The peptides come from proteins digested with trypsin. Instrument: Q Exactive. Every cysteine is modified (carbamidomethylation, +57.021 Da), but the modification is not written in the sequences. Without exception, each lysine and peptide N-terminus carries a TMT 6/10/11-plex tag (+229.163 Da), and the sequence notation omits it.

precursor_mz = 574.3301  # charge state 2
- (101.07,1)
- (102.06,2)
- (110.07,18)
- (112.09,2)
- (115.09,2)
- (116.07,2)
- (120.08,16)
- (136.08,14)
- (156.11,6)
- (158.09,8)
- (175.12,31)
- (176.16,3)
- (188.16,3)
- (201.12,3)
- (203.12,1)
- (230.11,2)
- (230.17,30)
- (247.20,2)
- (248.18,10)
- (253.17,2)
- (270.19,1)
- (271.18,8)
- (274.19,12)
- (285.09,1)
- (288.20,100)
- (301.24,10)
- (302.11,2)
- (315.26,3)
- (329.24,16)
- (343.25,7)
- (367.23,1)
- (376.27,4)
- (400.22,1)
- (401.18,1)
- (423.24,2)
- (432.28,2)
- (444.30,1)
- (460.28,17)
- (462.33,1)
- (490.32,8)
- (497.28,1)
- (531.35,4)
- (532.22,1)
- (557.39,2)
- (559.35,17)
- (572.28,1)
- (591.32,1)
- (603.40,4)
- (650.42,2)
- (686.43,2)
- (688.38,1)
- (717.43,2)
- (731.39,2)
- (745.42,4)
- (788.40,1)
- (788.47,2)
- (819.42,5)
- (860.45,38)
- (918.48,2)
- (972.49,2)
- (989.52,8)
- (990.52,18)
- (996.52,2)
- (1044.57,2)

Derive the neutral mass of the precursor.
Taking the proton mass 1.00728 off the m/z and then multiplying by 2 gives 1146.646 Da.

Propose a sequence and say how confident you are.
VMVWDLR
P(correct): 0.99

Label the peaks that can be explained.
y1 175.12, y2 288.20, y5 688.38, y6 819.42, b1 329.24, b2 460.28, b3 559.35, b4 745.42, b5 860.45, y1-NH3 158.09, y2-H2O 270.19, y2-NH3 271.18, y4-NH3 572.28, a1 301.24, a2 432.28, a3 531.35, a4 717.43, int(WD) 302.11, int(VWD) 401.18, int(MVWD) 532.22, imm. R-NH3 112.09, intact tag 230.17